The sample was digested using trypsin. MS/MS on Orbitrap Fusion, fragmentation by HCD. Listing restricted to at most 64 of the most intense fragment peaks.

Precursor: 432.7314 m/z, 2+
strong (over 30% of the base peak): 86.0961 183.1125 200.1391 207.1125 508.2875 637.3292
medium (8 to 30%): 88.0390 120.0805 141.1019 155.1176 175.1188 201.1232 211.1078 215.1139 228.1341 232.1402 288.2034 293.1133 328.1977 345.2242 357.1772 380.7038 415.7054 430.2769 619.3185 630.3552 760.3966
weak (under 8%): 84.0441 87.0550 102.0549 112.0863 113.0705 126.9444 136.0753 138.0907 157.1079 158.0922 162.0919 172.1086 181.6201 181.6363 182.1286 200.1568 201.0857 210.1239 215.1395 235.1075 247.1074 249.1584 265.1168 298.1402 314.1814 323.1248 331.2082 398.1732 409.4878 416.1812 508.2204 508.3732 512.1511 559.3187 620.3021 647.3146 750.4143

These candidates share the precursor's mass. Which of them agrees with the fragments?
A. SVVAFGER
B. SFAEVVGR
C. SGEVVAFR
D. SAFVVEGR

Answer: B

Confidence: near certain, 99%
Annotation:
175.1188 → y1
232.1402 → y2
331.2082 → y3
430.2769 → y4
559.3187 → y5
630.3552 → y6
235.1075 → b2
157.1079 → y1-18
158.0922 → y1-17
215.1139 → y2-17
314.1814 → y3-17
760.3966 → y7-17
380.7038 → y7-17(2+)
207.1125 → a2
84.0441 → immonium E-18
102.0549 → immonium E
112.0863 → immonium R-17
120.0805 → immonium F